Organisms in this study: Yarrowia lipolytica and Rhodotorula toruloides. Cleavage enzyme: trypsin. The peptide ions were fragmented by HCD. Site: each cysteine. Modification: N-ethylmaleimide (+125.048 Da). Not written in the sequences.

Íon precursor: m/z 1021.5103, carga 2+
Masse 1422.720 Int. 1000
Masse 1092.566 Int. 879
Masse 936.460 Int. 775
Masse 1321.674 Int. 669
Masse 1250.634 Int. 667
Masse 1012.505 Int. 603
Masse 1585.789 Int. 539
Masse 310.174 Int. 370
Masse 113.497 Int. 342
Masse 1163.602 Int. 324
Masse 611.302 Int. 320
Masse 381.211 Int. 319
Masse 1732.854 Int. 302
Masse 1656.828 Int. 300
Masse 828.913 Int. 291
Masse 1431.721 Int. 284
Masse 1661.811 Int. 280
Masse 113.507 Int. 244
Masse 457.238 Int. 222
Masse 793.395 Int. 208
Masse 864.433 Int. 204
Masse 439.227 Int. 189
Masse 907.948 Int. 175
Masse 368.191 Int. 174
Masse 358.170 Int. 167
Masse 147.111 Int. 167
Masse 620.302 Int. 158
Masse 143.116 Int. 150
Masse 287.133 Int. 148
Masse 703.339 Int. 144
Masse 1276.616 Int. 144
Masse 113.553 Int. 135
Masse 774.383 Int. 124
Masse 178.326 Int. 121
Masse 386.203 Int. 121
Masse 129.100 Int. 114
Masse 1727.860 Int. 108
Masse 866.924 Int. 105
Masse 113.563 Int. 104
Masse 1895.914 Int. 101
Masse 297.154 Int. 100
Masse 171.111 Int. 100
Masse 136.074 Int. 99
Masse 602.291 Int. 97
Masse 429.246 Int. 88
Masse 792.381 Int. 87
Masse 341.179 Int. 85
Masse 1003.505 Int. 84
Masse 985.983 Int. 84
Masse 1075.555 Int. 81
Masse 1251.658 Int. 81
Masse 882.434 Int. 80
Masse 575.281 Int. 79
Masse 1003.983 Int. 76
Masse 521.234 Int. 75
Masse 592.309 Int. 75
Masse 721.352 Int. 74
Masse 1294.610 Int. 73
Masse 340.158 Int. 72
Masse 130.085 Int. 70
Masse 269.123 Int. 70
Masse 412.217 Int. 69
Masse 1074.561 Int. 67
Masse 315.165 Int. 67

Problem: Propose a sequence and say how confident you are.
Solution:
* AVGSAAYTASAPIRDTEAYK (0.99)

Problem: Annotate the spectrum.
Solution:
* 147.111 = y1
* 310.174 = y2
* 381.211 = y3
* 611.302 = y5
* 882.434 = y7
* 1092.566 = y9
* 1163.602 = y10
* 1250.634 = y11
* 1321.674 = y12
* 1422.720 = y13
* 1585.789 = y14
* 793.395 = y14 2+
* 1656.828 = y15
* 828.913 = y15 2+
* 1727.860 = y16
* 864.433 = y16 2+
* 907.948 = y17 2+
* 936.460 = y18 2+
* 985.983 = y19 2+
* 171.111 = b2
* 315.165 = b4
* 386.203 = b5
* 457.238 = b6
* 620.302 = b7
* 721.352 = b8
* 792.381 = b9
* 1431.721 = b15
* 1661.811 = b17
* 1732.854 = b18
* 866.924 = b18 2+
* 1895.914 = b19
* 129.100 = y1-H2O
* 130.085 = y1-NH3
* 1074.561 = y9-H2O
* 297.154 = b4-H2O
* 368.191 = b5-H2O
* 439.227 = b6-H2O
* 602.291 = b7-H2O
* 703.339 = b8-H2O
* 774.383 = b9-H2O
* 143.116 = a2
* 429.246 = a6
* 592.309 = a7
* 1012.505 = precursor-H2O 2+
* 287.133 = GSAA internal
* 136.074 = immonium Y
* 1075.555 = y9-H2O M+1

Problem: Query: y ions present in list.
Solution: y1, y2, y3, y5, y7, y9, y10, y11, y12, y13, y14, y15, y16, y17, y18 and y19.

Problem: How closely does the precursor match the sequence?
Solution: By calculation the m/z is 1021.5131, which means an error of -2.7 ppm.

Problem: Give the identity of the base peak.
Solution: At m/z 1422.720: y13, corresponding to the last 13 residues (TASAPIRDTEAYK), charge 1+.